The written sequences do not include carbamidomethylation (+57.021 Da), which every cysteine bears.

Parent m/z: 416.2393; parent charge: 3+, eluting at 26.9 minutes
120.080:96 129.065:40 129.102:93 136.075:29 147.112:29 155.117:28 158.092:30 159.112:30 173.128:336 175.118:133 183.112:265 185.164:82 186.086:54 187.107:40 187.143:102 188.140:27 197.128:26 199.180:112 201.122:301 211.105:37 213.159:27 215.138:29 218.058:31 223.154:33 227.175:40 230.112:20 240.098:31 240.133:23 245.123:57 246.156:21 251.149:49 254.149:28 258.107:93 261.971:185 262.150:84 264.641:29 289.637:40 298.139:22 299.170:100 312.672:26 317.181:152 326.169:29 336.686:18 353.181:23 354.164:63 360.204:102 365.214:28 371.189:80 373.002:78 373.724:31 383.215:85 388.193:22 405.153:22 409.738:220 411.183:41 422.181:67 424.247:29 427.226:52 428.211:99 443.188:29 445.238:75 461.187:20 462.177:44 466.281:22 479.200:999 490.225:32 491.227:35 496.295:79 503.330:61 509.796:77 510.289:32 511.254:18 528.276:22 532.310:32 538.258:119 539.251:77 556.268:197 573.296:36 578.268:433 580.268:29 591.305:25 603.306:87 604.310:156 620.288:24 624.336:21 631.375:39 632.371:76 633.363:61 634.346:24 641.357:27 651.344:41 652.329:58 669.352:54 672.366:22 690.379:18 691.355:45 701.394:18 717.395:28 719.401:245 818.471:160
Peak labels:
y1 +K: 147.112
y4 +SLR: 503.330
y5 +E: 632.371
y6 +S: 719.401
y6++: 360.204
y7 +V: 818.471
y7++: 409.738
y8++ +I: 466.281
y9++ +S: 509.796
y1-H2O: 129.102
y6-H2O: 701.394
b2-H2O: 211.105
b3-H2O: 298.139
b5-H2O: 510.289
a2: 201.122
Top candidate: EVSIVSESLRK
Confidence: 99%
Mods: none; Formula: C53H95N15O19; Matched intensity: 19%; Backbone bonds with an ion: 7 of 10

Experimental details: The origin of the sample is Caenorhabditis elegans. Sample conditions: material: embryos; treatment: heat stress (26 °C); extract: GFP-Trap immunoprecipitation. Proteins were cut into peptides with trypsin. Peptides were fragmented with HCD and the spectra were recorded on Orbitrap Exploris 480.